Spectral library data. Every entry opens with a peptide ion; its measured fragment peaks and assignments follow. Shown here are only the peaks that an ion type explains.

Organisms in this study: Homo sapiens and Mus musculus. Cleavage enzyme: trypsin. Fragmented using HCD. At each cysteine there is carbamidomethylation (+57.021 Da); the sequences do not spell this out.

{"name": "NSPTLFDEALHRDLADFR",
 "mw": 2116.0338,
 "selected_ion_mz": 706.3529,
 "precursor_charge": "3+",
 "peaks": [[322.1872,999,"y2"],[958.4858,277,"y16 2+"],[802.8939,271,"y13 2+"],[174.0874,250,"a2"],[859.4359,230,"y14 2+"],[909.9601,195,"y15 2+"],[120.0810,164,"imm F"],[202.0823,146,"b2"],[199.1078,134,"internal-PT"],[671.8463,124,"y11 2+"],[729.3598,122,"y12 2+"],[171.1128,114,"internal-PT-CO"],[181.0972,107,"internal-PT-H2O"],[639.3268,106,"y16 3+"],[175.1190,97,"y1"],[621.3361,84,"y5"],[110.0717,77,"imm H"],[294.1813,60,"internal-PTL-H2O"],[607.3255,46,"y10 2+"],[949.9793,39,"y16-NH3 2+"],[187.1442,33,"internal-TL-CO"],[949.4823,29,"y16-H2O 2+"],[312.1919,29,"internal-PTL"],[901.4531,28,"y15-NH3 2+"],[515.2650,26,"y8 2+"],[299.1348,22,"b3"],[215.1389,22,"internal-TL"]]}
Probability: 0.99

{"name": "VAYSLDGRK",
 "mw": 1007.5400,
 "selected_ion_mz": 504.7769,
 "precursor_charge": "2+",
 "peaks": [[136.0757,999,"imm Y"],[675.3777,501,"y6"],[143.1178,409,"a2"],[838.4376,400,"y7"],[360.2340,324,"y3"],[171.1126,285,"b2"],[588.3465,219,"y5"],[129.1022,196,"y1-H2O"],[475.2618,191,"y4"],[909.4786,129,"y8"],[223.1072,106,"internal-YS-CO"],[251.1010,41,"internal-YS"],[147.1123,40,"y1"],[201.1226,27,"internal-SL"]]}
Probability: 0.99